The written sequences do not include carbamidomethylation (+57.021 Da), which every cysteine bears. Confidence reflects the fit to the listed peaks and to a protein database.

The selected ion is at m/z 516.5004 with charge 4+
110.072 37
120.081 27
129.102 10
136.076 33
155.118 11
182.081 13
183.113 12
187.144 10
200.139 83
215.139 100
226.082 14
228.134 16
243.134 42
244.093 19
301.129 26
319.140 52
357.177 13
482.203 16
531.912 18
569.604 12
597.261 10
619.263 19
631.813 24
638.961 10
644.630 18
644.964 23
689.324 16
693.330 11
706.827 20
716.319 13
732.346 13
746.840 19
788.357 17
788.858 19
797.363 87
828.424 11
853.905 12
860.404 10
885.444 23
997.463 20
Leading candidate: LENITDDHKHQIHYHY
Probability correct: 99%
Other possibilities: nothing close
Error: +3.3 ppm; Explained intensity: 78%; Bond coverage: 13 of 15; Source protein: Interferon-induced protein with tetratricopeptide repeats 5 (IFIT5, Q13325); Protein positions: 367-382; Protein's organism: Homo sapiens; Order not fixed by the main ion series: L1-E2, H8-K9
Marked peaks: 215.139 [a2]; 797.363 [y12++]; 200.139 [int(NI-CO)]; 319.140 [y2]; 243.134 [b2]; 110.072 [imm H]; 136.076 [imm Y]; 301.129 [y2-H2O]; 631.813 [y9++]; 997.463 [y7]; 746.840 [y11++]; 788.858 [y12-H2O++ 13C]; 619.263 [y4]; 244.093 [int(EN)]; 531.912 [y12+++]; 788.357 [y12-H2O++]; 482.203 [y3]; 689.324 [y10++]; 228.134 [int(NI)]; 226.082 [int(EN-H2O)]; 182.081 [y1]; 357.177 [b3]; 732.346 [y5]; 569.604 [y13+++]; 853.905 [y13++]; 860.404 [y6]

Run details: The origin of the sample is Homo sapiens. Fragmentation = HCD.